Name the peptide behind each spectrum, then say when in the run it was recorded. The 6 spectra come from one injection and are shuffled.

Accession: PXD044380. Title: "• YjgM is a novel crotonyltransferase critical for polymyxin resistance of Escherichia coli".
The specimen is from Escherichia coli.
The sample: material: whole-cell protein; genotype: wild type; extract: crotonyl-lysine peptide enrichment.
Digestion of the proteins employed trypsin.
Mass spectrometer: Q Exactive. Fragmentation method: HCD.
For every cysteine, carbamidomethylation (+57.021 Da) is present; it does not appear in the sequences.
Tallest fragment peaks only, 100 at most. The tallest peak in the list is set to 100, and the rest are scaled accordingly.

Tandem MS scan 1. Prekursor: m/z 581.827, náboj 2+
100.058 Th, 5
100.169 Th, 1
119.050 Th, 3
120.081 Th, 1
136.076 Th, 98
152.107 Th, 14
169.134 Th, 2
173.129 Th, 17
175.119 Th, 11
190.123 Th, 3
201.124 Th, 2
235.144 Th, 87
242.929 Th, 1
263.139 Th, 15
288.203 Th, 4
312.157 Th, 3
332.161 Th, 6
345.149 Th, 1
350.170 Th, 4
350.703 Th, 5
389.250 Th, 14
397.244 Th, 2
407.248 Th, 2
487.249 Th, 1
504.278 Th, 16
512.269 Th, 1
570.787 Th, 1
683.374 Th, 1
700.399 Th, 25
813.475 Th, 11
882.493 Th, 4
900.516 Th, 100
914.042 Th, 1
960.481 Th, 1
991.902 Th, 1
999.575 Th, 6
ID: YVSLK[+68.0262]DTIR
Estimated confidence: almost certain, 99%
Peak identities:
136.076: immonium Y
173.129: int(SL-CO)
175.119: y_1
201.124: int(SL)
235.144: a_2
263.139: b_2
288.203: y_2
312.157: int(K[+68.0262]D)
332.161: b_3-H2O
350.170: b_3
350.703: y_5^2
389.250: y_3
397.244: int(SLK[+68.0262])
407.248: y_6^2
487.249: y_4-NH3
504.278: y_4
512.269: int(SLK[+68.0262]D)
683.374: y_5-NH3
700.399: y_5
813.475: y_6
900.516: y_7
999.575: y_8
Recorded at 25.0 min

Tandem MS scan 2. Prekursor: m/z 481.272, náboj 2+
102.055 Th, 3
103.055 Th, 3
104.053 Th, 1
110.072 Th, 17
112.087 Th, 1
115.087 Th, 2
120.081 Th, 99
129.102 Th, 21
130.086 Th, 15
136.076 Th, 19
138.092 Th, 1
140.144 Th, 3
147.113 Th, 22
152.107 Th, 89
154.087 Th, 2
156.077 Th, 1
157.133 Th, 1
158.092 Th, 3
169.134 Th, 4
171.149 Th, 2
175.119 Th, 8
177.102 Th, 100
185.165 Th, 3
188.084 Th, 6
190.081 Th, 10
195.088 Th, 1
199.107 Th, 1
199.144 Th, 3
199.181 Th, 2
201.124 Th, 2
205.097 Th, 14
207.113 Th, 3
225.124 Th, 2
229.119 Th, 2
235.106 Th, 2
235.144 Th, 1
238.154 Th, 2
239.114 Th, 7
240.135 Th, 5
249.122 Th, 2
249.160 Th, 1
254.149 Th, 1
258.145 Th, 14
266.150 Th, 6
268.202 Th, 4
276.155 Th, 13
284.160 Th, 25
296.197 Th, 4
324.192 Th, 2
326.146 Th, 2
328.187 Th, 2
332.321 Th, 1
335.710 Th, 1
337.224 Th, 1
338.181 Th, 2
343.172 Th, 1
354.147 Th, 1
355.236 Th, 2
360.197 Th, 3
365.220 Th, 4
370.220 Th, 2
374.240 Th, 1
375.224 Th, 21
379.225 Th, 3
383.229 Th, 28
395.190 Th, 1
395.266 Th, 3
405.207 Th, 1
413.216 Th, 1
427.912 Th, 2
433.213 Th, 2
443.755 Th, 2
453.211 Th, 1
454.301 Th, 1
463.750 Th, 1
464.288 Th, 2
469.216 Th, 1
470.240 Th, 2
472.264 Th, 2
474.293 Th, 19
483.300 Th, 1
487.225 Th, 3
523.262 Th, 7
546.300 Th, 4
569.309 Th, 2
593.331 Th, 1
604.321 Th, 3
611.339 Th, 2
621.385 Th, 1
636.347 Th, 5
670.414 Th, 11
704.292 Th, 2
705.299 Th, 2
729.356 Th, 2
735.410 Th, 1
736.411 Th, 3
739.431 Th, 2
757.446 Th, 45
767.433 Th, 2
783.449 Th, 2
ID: GFSK[+68.0262]VVEK
Estimated confidence: almost certain, 99%
Peak identities:
102.055: immonium E
120.081: immonium F
129.102: y_1-H2O
130.086: y_1-NH3
147.113: y_1
171.149: int(VV-CO)
177.102: a_2
199.144: int(VV)
201.124: int(VE-CO)
205.097: b_2
207.113: int(FS-CO)
229.119: int(VE)
235.106: int(FS)
258.145: y_2-H2O
266.150: int(SK[+68.0262]-H2O)
268.202: int(K[+68.0262]V-CO)
276.155: y_2
284.160: int(SK[+68.0262])
296.197: int(K[+68.0262]V)
328.187: int(VVE)
335.710: y_5^2
365.220: int(SK[+68.0262]V-H2O)
370.220: y_6-H2O^2
375.224: y_3
379.225: y_6^2
383.229: int(SK[+68.0262]V)
395.266: int(K[+68.0262]VV)
443.755: y_7-H2O^2
470.240: b_4-H2O
472.264: prec-H2O^2
474.293: y_4
569.309: b_5-H2O
670.414: y_5
739.431: y_6-H2O
757.446: y_6
Recorded at 12.1 min

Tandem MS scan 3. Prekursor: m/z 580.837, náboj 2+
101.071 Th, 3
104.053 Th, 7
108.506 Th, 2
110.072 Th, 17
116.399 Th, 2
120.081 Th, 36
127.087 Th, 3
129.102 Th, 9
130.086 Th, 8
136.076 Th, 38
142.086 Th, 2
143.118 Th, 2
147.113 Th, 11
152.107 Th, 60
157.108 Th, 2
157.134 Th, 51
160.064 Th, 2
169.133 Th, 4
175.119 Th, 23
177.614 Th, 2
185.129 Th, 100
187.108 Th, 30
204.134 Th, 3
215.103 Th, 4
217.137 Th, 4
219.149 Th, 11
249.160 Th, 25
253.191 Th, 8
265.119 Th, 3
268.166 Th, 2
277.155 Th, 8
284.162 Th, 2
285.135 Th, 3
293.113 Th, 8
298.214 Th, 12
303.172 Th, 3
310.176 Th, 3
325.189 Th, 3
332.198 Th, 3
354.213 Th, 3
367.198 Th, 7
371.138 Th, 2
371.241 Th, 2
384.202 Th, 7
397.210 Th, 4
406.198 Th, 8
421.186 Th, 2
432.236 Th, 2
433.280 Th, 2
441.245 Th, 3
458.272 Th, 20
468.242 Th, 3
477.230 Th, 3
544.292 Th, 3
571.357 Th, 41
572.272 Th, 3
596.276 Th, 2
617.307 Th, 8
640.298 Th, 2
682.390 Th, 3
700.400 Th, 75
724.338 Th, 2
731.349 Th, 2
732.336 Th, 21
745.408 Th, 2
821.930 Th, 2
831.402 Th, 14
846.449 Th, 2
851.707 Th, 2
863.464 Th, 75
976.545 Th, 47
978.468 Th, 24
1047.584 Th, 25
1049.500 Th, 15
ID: IALYELSK[+68.0262]R
Estimated confidence: almost certain, 99%
Peak identities:
136.076: immonium Y
157.108: y_1-H2O
157.134: a_2
175.119: y_1
185.129: b_2
249.160: int(LY-CO)
265.119: int(YE-CO)
277.155: int(LY)
284.162: int(SK[+68.0262])
293.113: int(YE)
298.214: b_3
354.213: y_2-NH3
371.241: y_2
406.198: int(LYE)
432.236: y_6^2
441.245: y_3-NH3
458.272: y_3
571.357: y_4
682.390: y_5-H2O
700.400: y_5
863.464: y_6
976.545: y_7
1047.584: y_8
Recorded at 28.3 min

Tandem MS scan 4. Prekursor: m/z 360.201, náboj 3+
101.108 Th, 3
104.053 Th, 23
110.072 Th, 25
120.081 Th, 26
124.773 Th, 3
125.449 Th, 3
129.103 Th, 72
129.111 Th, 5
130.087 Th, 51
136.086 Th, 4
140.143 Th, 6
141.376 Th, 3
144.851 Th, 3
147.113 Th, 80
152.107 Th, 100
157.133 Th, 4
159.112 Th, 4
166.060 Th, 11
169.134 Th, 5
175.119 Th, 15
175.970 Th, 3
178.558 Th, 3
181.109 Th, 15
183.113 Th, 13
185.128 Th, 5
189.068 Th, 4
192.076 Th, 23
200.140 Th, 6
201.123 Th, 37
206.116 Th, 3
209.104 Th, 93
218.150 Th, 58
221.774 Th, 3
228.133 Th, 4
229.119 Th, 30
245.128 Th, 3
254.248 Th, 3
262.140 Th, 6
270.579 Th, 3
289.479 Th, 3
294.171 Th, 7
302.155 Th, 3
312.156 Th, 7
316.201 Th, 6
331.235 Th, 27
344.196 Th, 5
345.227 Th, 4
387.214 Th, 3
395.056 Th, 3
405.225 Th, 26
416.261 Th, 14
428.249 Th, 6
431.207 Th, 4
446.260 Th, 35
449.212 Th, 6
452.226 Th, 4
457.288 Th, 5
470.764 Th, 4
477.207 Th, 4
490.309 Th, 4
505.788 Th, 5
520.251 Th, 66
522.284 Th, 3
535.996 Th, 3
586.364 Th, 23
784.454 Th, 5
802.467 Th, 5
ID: AHK[+68.0262]DLDLAK
Estimated confidence: almost certain, 99%
Peak identities:
101.108: immonium K
110.072: immonium H
129.103: y_1-H2O
130.087: y_1-NH3
147.113: y_1
157.133: int(LA-CO)
181.109: a_2
185.128: int(LA)
200.140: y_2-H2O
201.123: y_2-NH3
209.104: b_2
218.150: y_2
229.119: int(DL)
312.156: int(K[+68.0262]D)
331.235: y_3
387.214: b_3-H2O
405.225: b_3
428.249: y_4-H2O
446.260: y_4
449.212: int(HK[+68.0262]D)
520.251: b_4
Recorded at 10.2 min

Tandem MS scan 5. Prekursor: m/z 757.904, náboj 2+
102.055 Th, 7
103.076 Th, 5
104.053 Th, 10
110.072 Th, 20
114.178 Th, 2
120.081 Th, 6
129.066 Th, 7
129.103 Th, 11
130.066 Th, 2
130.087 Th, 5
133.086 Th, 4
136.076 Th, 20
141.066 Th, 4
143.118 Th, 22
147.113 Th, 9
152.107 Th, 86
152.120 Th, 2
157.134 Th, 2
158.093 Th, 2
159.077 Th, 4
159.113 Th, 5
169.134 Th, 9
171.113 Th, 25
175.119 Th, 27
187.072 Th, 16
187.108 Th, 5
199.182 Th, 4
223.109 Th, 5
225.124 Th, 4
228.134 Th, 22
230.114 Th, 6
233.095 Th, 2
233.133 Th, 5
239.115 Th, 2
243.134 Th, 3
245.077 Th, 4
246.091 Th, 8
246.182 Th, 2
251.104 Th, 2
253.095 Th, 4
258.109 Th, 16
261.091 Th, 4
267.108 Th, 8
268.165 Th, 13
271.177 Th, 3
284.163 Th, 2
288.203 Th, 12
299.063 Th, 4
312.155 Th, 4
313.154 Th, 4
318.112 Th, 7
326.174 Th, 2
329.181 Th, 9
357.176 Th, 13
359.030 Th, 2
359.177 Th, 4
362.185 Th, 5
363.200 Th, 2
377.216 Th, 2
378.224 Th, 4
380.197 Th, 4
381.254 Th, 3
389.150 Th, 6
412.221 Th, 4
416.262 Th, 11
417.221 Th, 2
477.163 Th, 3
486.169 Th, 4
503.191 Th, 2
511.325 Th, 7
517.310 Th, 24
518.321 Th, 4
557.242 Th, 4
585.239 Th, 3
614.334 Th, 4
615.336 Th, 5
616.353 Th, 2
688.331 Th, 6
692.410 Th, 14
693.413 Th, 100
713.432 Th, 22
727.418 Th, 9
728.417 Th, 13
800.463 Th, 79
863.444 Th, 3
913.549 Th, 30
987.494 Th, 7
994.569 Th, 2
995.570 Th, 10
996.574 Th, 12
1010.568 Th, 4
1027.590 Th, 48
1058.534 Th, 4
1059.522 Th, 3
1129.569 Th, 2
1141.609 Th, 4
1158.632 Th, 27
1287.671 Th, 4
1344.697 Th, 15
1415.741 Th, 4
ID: VAGEMNLSK[+68.0262]TQLR
Estimated confidence: almost certain, 99%
Peak identities:
102.055: immonium E
104.053: immonium M
129.066: int(AG)
143.118: a_2
158.093: y_1-NH3
159.077: int(GE-CO)
171.113: b_2
175.119: y_1
187.072: int(GE)
228.134: b_3
230.114: int(TQ)
233.095: int(EM-CO)
246.091: int(MN)
258.109: int(AGE)
261.091: int(EM)
271.177: y_2-NH3
284.163: int(SK[+68.0262])
288.203: y_2
318.112: int(GEM)
329.181: a_4
357.176: b_4
359.177: int(MNL)
389.150: int(AGEM)
416.262: y_3
517.310: y_4
585.239: b_6-NH3
713.432: y_5
800.463: y_6
913.549: y_7
1010.568: y_8-NH3
1027.590: y_8
1141.609: y_9-NH3
1158.632: y_9
1287.671: y_10
1344.697: y_11
1415.741: y_12
Recorded at 22.9 min

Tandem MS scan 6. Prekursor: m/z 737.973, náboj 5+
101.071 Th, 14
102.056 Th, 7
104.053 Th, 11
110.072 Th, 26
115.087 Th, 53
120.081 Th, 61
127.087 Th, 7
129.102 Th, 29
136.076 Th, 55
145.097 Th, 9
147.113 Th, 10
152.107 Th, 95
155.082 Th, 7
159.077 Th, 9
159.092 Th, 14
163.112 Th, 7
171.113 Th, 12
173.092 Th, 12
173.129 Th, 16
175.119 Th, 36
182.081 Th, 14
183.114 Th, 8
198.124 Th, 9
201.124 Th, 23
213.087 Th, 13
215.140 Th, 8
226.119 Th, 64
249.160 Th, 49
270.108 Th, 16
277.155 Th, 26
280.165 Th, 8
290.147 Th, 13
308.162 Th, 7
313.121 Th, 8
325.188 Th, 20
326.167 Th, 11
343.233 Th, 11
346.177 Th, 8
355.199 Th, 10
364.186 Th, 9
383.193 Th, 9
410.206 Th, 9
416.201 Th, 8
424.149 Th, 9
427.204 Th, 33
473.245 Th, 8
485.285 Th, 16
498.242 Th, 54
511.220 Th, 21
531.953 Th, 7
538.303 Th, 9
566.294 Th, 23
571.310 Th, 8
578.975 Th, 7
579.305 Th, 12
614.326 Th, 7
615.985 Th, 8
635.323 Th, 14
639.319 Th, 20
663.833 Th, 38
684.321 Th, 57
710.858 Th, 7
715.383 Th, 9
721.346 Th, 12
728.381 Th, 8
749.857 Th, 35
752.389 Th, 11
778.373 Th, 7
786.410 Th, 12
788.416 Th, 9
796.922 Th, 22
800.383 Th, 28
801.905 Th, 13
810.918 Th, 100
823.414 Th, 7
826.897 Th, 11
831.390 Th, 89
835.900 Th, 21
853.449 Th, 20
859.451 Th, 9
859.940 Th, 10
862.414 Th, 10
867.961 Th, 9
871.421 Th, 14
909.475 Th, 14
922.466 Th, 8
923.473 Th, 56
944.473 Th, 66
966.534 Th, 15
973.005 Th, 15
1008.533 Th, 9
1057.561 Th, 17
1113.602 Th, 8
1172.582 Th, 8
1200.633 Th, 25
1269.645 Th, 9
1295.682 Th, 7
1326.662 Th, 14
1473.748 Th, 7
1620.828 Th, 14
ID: VTVEHPDKLEEK[+68.0262]FPQVAATGDGPDIIFWAHDR
Estimated confidence: highly likely, 90%
Close rivals: VTVEHPDK[+68.0262]LEEKFPQVAATGDGPDIIFWAHDR (less likely, 5%)
Localization is not certain.
Peak identities for the first candidate:
101.071: immonium Q
102.056: immonium E
110.072: immonium H
120.081: immonium F
127.087: int(GP-CO)
145.097: int(AT-CO)
155.082: int(GP)
159.077: int(TG)
159.092: immonium W
171.113: int(VA)
173.092: int(AT)
173.129: a_2
175.119: y_1
183.114: b_2-H2O
198.124: int(PQ-CO)
201.124: b_2
213.087: int(PD)
226.119: int(PQ)
270.108: int(DGP)
290.147: y_2
325.188: int(PQV)
383.193: int(GPDI)
416.201: y_6^2
427.204: y_3
498.242: y_4
566.294: b_5
615.985: b_15^3
635.323: y_10^2
639.319: b_11^2
663.833: y_11^2
684.321: y_5
721.346: y_12^2
728.381: b_12-H2O^2
749.857: y_13^2
778.373: b_7
800.383: y_14^2
801.905: b_13-H2O^2
810.918: b_13^2
826.897: y_15-H2O^2
831.390: y_6
835.900: y_15^2
859.451: b_14^2
862.414: y_16-H2O^2
871.421: y_16^2
923.473: b_15^2
944.473: y_7
973.005: b_16^2
1008.533: b_17^2
1057.561: y_8
1172.582: y_9
1269.645: y_10
1326.662: y_11
1473.748: b_12
1620.828: b_13
Recorded at 45.0 min